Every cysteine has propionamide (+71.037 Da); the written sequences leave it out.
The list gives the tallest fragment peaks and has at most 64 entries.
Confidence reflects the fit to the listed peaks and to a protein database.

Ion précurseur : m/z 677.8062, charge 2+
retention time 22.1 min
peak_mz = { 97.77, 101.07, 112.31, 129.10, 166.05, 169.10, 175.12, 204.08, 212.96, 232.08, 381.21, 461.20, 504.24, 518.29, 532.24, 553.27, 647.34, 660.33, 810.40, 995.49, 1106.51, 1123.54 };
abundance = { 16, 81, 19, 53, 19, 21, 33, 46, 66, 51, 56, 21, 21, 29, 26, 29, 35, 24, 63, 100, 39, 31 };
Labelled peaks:
y1	175.12
y4	518.29
y5	647.34
y6	810.40
y8	995.49
y9	1123.54
b2	232.08
y9-17	1106.51
y9-18(2+)	553.27
a2	204.08
imm Q	101.07
Peptide: GCQGQYETIER
Est. probability: 0.99
Mods: only the fixed ones | Formula: C55H87N17O21S | Calculated monoisotopic mass: 1353.5983 Da | Mass error: -0.3 ppm | Bonds covered: 6 of 10 | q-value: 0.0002 | Protein match: TBC1 domain family member 10A (TBC1D10A, F1MB46) | Residues: 357-367 | Taxon: Bos taurus | Measured neutral mass: 1353.598 Da | Stretches of unproven order: G1-C2, G4-Q5, T8-E10

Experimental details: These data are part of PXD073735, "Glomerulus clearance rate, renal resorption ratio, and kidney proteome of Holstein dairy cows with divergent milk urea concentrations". The specimen is from Bos taurus. Recorded for this sample: strain: German Holstein; material: kidney cortex and medulla; medium: total mixed ration, 15% crude protein. Proteolysis was carried out with trypsin. Measurements were performed with Q Exactive HF as the instrument.